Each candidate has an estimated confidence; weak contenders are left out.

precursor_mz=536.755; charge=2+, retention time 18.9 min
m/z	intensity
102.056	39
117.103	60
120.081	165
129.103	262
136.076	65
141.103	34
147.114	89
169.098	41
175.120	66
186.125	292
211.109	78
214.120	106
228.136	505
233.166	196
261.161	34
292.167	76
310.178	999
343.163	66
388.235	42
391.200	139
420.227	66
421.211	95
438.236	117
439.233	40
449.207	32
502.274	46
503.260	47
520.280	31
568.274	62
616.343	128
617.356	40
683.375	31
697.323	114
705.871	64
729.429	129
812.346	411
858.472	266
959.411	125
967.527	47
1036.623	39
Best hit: LFDEEYTR
Assignment confidence: 0.99
Modified residues: none | Formula: C48H69N11O17 | Monoisotopic mass: 1071.4873 Da | From protein: Cro/C1-type HTH domain protein (DEACI_0087, A0A8S0Y1G7) | Position in protein: 103-110 | Organism: Acididesulfobacillus acetoxydans
Assignments: 102.056 [imm E] | 120.081 [imm F] | 136.076 [imm Y] | 175.120 [y1] | 233.166 [a2] | 261.161 [b2] | 439.233 [y3] | 568.274 [y4] | 697.323 [y5] | 812.346 [y6] | 959.411 [y7]
Probably mixed in: NVEIIDNVR, charge 2, m/z 536.30; its peaks: 214.120 [b2] | 343.163 [b3] | 388.235 [y3] | 503.260 [y4] | 616.343 [y5] | 729.429 [y6] | 858.472 [y7]

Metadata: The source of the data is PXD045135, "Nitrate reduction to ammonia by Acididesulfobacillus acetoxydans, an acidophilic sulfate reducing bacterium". The sample was obtained from Acididesulfobacillus acetoxydans. Sample conditions: strain: DSM 29876; material: cells; medium: anoxic basal medium with glycerol and yeast extract; time: mid-exponential phase; treatment: nitrate as electron acceptor (20 mM nitrate). The enzyme used for digestion was trypsin. MS/MS on Orbitrap Exploris 480, fragmentation by HCD.